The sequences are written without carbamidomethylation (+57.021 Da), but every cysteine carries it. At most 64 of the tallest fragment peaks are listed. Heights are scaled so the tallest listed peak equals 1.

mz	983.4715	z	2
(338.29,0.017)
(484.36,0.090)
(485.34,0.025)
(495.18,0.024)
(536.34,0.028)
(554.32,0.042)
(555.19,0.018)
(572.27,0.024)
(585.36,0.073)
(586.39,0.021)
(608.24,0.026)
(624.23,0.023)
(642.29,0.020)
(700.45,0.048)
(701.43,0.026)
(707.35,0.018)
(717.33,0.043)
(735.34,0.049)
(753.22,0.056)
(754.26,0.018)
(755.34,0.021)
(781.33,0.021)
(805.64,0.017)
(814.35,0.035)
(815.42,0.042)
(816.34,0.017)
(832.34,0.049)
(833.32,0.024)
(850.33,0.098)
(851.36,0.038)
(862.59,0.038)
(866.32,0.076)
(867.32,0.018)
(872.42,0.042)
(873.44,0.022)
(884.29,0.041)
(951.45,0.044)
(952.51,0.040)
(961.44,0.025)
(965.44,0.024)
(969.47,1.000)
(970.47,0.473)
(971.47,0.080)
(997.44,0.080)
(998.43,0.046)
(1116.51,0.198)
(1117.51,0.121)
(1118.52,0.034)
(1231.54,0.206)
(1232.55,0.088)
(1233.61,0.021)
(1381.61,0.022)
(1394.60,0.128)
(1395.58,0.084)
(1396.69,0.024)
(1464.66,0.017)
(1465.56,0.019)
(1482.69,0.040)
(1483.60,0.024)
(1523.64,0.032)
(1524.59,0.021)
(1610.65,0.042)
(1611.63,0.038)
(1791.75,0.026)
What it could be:
  ELLSQ[Deamidated]YDFPGDDTPIVR, 0.98
Chemical formula: C88H132N20O31
Precursor error: -4.2 ppm
Ion assignments: 484.36: y4, 585.36: y5, 700.45: y6, 815.42: y7, 872.42: y8, 969.47: y9, 1116.51: y10, 1231.54: y11, 1394.60: y12, 1523.64: y13, 1610.65: y14, 862.59: y15++, 572.27: b5, 735.34: b6, 850.33: b7, 997.44: b8, 1381.61: b12, 1482.69: b13, 1791.75: b16, 951.45: y9-H2O, 554.32: b5-H2O, 717.33: b6-H2O, 832.34: b7-H2O, 1464.66: b13-H2O, 1465.56: b13-NH3, 707.35: a6, 586.39: y5 M+1, 701.43: y6 M+1, 816.34: y7 M+1, 851.36: b7 M+1, 873.44: y8 M+1, 970.47: y9 M+1, 998.43: b8 M+1, 1117.51: y10 M+1, 1232.55: y11 M+1, 1395.58: y12 M+1, 1483.60: b13 M+1, 1524.59: y13 M+1, 1611.63: y14 M+1

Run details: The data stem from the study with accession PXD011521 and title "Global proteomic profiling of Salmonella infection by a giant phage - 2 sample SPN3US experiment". The protease here was trypsin. Instrument = LTQ Orbitrap Velos. Low-resolution MS/MS; allow 0.5 m/z on fragment masses.